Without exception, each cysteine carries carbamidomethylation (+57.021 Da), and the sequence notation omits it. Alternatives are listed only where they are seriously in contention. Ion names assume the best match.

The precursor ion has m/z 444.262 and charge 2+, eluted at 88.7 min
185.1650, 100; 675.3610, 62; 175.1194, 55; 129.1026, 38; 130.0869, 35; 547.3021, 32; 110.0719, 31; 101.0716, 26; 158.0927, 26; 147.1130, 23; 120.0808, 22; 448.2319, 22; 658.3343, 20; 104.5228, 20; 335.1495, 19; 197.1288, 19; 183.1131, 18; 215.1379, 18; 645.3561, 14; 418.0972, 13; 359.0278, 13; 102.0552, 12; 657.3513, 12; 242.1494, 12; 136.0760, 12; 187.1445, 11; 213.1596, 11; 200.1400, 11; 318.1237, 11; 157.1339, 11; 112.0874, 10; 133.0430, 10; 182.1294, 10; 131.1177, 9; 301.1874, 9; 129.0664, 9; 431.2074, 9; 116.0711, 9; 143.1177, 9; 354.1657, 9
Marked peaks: 175.1194 (y1), 335.1495 (y2), 448.2319 (y3), 547.3021 (y4), 675.3610 (y5), 213.1596 (b2), 158.0927 (y1-17), 318.1237 (y2-17), 431.2074 (y3-17), 658.3343 (y5-17), 185.1650 (a2), 242.1494 (IQ internal), 101.0716 (imm Q), 112.0874 (imm R-17), 133.0430 (imm C(cam))
Possible sequences:
1) VIQVLCR	secure
Modified residues: only the fixed ones
Calculated monoisotopic mass: 886.5059 Da
Backbone bonds with an ion: 5 of 6
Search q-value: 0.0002
Species: Bordetella bronchiseptica
Observed mass: 886.509 Da
Stretches of unproven order: V1-I2

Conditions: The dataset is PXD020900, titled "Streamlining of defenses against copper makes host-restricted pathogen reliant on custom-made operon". This one is from Bordetella bronchiseptica. Sample conditions: material: cells; medium: Stainer-Scholte medium. The proteins were cleaved with trypsin. The instrument in this experiment was Q Exactive.